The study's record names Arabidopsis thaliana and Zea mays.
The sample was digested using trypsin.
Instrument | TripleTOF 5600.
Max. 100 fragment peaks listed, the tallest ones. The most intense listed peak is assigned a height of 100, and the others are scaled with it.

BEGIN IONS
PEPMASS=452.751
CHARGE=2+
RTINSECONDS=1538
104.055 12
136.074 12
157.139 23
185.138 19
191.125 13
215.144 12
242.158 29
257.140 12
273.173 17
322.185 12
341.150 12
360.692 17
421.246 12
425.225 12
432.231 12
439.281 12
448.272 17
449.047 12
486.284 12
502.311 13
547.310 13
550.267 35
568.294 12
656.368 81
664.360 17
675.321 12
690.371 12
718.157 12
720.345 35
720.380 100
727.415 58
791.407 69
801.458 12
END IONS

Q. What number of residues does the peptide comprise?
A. It has 8 residues.

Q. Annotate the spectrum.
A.
imm. M 104.06
a2 157.14
b3 242.16
y6++ 360.69
y4 550.27
y6 720.38
y7-CH4SO 727.42
y7 791.41

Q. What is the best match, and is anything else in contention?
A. IAGLEVM(ox)R
Est. probability: 0.98

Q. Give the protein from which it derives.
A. Heat shock 70 kDa protein 9 mitochondrial (ZEAMMB73_Zm00001d006036, C4JBB8, Zea mays), residues 211 to 218 (other genes whose proteins hold it: 2).